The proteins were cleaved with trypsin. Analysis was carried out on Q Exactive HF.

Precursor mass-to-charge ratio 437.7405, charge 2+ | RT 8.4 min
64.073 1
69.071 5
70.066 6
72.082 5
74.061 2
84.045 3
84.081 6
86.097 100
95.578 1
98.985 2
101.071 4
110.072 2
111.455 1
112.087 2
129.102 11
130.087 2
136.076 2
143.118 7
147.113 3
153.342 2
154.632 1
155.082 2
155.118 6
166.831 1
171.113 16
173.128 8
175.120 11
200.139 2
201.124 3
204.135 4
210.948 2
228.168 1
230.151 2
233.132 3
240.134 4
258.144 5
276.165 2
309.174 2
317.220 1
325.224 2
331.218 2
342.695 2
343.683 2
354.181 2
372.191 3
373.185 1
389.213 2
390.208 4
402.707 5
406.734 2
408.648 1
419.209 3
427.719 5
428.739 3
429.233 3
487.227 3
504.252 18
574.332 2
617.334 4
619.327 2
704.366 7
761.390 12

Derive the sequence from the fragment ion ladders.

The 2+ precursor ion, m/z 437.7405, has neutral mass 873.466 Da.

y series (read from the C-terminus; start 19.018, water plus a proton):
y1 175.120: +156.102 = R
y2 276.165: +101.045 = T
y3 390.208: +114.043 = N
y4 504.252: +114.044 = N
y5 617.334: +113.082 = L/I
y6 704.366: +87.032 = S
y7 761.390: +57.024 = G
From the last y ion up to MH+: 113.08 = L/I

With a proton (1.007) as the starting point, the b ladder from the N-terminus reads:
b2 171.113: +170.106 = possibly A + V, or G + L/I
b3 258.144: +87.031 = S

Answer: the peptide is IGSINNTR, with calculated mass 873.467 Da. The ladders do not distinguish L from I.

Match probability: 0.99
Fragment ions:
y1 175.120
y2 276.165
y3 390.208
y4 504.252
y5 617.334
y5^2+ 309.174
y6 704.366
y7 761.390
b2 171.113
b3 258.144
y3-NH3 373.185
y4-NH3 487.227
y6-H2O^2+ 343.683
y7-H2O^2+ 372.191
b3-H2O 240.134
a2 143.118
a3 230.151
prec-H2O^2+ 428.739
prec-NH3^2+ 429.233
internal-SI-CO 173.128
internal-SI 201.124
immonium T 74.061
immonium L/I 86.097
immonium R-NH3 112.087